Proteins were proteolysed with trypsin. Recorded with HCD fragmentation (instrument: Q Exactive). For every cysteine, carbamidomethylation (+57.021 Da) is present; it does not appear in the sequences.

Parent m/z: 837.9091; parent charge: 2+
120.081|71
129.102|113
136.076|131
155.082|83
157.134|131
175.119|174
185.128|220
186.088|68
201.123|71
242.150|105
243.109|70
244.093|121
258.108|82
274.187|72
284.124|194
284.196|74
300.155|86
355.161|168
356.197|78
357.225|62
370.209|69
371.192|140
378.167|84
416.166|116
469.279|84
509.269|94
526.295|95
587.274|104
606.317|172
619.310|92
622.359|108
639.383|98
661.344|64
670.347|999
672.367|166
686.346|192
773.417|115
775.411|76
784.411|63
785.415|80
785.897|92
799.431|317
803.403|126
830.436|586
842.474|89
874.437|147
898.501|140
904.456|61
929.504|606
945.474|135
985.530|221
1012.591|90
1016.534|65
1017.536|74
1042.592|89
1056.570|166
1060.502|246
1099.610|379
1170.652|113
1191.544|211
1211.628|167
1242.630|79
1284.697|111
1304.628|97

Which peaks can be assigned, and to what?
y1 175.119; y2 274.187; y8 803.403; y9 874.437; y10 945.474; y11 1060.502; y12 1191.544; y13 1304.628; b2 185.128; b3 242.150; b4 371.192; y12-H2O++ 587.274; a2 157.134

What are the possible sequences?
LAGELMDAANEAGSAVR [very strong, 99%]

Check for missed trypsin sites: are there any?
Zero missed sites.

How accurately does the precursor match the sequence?
Theory gives m/z 837.9094; the error is then -0.4 ppm.

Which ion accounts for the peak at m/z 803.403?
What appears at m/z 803.403 is y8, namely the last 8 residues (NEAGSAVR), charge 1+.

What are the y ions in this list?
y1, y2, y8, y9, y10, y11, y12 and y13.